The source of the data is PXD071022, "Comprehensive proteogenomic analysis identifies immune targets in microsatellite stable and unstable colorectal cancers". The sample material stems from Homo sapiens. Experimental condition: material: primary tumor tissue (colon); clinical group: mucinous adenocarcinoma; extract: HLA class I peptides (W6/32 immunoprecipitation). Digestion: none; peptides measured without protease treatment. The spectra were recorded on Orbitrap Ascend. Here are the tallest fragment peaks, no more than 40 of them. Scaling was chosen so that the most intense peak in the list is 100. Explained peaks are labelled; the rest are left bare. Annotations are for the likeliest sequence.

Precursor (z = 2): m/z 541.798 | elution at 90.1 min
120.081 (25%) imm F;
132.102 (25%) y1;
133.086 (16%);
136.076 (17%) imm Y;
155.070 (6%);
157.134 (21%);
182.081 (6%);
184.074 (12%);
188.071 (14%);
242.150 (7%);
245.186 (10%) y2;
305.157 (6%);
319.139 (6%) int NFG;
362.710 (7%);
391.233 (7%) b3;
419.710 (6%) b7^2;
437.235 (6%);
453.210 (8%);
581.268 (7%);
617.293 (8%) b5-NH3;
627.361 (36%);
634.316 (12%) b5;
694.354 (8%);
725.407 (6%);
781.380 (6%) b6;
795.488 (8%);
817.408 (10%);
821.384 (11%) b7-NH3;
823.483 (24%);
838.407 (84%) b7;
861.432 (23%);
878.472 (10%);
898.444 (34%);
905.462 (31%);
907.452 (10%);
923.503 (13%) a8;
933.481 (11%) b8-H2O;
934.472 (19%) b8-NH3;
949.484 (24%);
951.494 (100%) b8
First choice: KYVENFGLI (firm)
Elemental formula: C52H79N11O14
Matched intensity: 51%
Protein match: Signal peptidase complex subunit 2 (SPCS2, Q15005)
Order not fixed by the main ion series: K1-V3, E4-N5